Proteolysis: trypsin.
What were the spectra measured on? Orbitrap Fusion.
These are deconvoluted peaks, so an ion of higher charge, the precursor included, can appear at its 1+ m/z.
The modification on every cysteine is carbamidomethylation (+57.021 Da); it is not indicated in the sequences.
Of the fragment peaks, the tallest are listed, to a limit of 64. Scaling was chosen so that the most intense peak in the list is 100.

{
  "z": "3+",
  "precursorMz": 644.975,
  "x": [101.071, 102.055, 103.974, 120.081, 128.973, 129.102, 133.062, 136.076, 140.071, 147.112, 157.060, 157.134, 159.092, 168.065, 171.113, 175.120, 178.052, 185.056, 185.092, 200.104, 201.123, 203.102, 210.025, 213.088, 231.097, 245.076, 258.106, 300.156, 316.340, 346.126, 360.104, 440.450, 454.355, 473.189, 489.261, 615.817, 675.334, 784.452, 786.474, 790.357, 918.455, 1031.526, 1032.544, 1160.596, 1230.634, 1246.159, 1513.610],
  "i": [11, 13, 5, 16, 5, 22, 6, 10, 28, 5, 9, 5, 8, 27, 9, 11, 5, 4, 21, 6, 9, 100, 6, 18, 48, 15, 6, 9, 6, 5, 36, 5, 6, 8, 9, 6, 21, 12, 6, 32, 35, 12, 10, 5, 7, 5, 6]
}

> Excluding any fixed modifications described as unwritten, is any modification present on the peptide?
No reportable modification.

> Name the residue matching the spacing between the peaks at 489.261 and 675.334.
Difference 186.073, in line with tryptophan (W) (residue mass 186.079).

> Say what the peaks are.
{"y1": 175.120, "y3": 489.261, "y4": 675.334, "y5": 790.357, "y6": 918.455, "y7": 1031.526, "y9": 1230.634, "y9^2": 615.817, "b2": 231.097, "b3": 346.126, "b2-H2O": 213.088, "a2": 203.102, "AQ internal": 200.104, "ED internal": 245.076, "DLA internal": 300.156, "DED internal": 360.104, "DEDL internal": 473.189, "imm Q": 101.071, "imm E": 102.055, "imm W": 159.092}

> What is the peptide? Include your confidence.
TEDEDLAQIKDWWQR, 99%

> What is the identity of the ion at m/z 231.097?
mz=231.097; ion=b2; description=the first 2 residues (TE), charge 1+

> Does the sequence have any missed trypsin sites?
1: after K10.

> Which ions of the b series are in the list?
b2 and b3.

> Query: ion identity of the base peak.
Ion a2 is the peak at m/z 203.102: the first 2 residues (TE), charge 1+, minus CO.